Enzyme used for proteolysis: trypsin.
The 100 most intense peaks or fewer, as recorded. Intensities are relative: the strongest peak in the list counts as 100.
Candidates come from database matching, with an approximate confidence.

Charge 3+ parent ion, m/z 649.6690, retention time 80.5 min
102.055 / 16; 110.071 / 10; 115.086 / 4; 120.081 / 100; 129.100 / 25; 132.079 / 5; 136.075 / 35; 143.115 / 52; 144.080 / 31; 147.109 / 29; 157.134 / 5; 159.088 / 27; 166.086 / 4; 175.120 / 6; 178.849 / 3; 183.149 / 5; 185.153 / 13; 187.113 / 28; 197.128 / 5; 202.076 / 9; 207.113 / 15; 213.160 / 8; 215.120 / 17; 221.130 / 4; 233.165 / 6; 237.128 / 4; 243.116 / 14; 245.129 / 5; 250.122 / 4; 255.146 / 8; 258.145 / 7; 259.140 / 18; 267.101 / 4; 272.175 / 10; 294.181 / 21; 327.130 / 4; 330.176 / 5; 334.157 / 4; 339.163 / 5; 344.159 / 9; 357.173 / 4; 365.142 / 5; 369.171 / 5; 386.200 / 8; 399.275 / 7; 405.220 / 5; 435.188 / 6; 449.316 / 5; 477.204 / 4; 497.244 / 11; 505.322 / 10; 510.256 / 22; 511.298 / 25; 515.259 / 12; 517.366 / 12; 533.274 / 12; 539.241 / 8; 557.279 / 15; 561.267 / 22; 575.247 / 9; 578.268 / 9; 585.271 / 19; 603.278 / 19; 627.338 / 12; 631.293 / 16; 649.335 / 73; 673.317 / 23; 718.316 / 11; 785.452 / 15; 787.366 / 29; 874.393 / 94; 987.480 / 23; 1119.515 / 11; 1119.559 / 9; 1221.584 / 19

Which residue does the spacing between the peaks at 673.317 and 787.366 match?
The separation is 114.049, consistent with asparagine (N) at residue mass 114.043.

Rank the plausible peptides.
GITNQLVSFISNYSEFK (99%)

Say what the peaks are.
294.181,y2
510.256,y4
673.317,y5
787.366,y6
874.393,y7
987.480,y8
1221.584,y10
386.200,b4
627.338,b6
405.220,y3-H2O
369.171,b4-NH3
497.244,b5-NH3
143.115,a2
213.160,int. LV
344.159,int. TNQ
102.055,immonium E
120.081,immonium F
136.075,immonium Y

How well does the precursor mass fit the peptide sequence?
Error +3.4 ppm vs. calculated m/z 649.6668.